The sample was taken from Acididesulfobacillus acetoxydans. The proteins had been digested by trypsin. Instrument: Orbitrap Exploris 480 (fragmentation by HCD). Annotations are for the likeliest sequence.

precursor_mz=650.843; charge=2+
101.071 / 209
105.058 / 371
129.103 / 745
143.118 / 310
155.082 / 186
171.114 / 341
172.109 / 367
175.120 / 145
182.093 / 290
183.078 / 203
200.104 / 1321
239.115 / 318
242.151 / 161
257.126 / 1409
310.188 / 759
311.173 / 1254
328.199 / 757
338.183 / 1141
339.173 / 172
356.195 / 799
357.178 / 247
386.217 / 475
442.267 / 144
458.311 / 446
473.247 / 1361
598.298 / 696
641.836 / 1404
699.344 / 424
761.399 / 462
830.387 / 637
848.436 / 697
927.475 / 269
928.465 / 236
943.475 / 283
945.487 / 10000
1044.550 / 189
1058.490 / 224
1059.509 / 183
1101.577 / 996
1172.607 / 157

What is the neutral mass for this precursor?
Computed: 1299.671 Da. Method: (m/z − 1.00728) × 2.

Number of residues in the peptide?
Length: 13 residues.

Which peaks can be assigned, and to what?
- y1, 175.120
- y4, 458.311
- y7, 761.399
- y8, 848.436
- y9, 945.487
- y9^2+, 473.247
- y10, 1044.550
- y11, 1101.577
- y12, 1172.607
- b2, 200.104
- b3, 257.126
- b4, 356.195
- y3-NH3, 328.199
- y9-H2O, 927.475
- y9-NH3, 928.465
- b2-H2O, 182.093
- b2-NH3, 183.078
- b3-H2O, 239.115
- b4-H2O, 338.183
- a1, 101.071
- a2, 172.109
- precursor-H2O^2+, 641.836

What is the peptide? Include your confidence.
- QAGVPSGMDLLGR, 0.99
Probably co-isolated: GLADLMTPDGPGR/2 at m/z 650.33, with b2 171.114, b3 242.151, b4 357.178, y4 386.217, y6 598.298, y7 699.344, y8 830.387, y9 943.475